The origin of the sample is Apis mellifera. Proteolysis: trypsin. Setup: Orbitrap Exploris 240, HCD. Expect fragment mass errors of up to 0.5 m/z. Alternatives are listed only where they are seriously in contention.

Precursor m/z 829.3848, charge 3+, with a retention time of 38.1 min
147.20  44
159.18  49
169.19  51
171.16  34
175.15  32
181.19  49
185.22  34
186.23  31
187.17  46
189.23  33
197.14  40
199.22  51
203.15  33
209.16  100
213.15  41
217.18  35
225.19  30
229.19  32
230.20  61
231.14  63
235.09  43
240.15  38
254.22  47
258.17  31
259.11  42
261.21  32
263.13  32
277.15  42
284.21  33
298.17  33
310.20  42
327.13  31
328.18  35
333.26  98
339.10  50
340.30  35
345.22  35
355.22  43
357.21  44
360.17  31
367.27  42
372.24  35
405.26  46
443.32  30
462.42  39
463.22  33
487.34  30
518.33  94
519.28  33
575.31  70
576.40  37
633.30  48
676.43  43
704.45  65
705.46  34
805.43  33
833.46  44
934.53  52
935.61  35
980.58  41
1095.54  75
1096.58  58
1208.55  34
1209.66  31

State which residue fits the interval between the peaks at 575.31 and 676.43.
The spacing comes out at 101.12. That corresponds to threonine (T), residue mass 101.05.

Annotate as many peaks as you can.
147.20 -> y(1), 333.26 -> y(2), 518.33 -> y(4), 633.30 -> y(5), 704.45 -> y(6), 833.46 -> y(7), 980.58 -> y(8), 1095.54 -> y(9), 1208.55 -> y(10), 209.16 -> b(2), 405.26 -> b(4), 203.15 -> b(4)^2, 575.31 -> b(6), 676.43 -> b(7), 805.43 -> b(8), 934.53 -> b(9), 443.32 -> y(3)-H2O, 181.19 -> a(2), 159.18 -> Imm-W, 519.28 -> y(4) 13C, 705.46 -> y(6) 13C, 935.61 -> b(9) 13C, 1096.58 -> y(9) 13C, 1209.66 -> y(10) 13C

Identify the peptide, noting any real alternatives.
HAPVGLTEESEQLDFEADGQWK (near certain)

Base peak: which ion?
The identity of the m/z 209.16 peak is b(2): the first 2 residues (HA), charge 1+.

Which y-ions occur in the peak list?
y1, y2, y4, y5, y6, y7, y8, y9 and y10.

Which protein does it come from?
Zinc finger CCCH domain-containing protein 18 (409497, A0A7M7GU70), residues 309 to 330.

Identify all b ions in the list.
b2, b4, b6, b7, b8 and b9.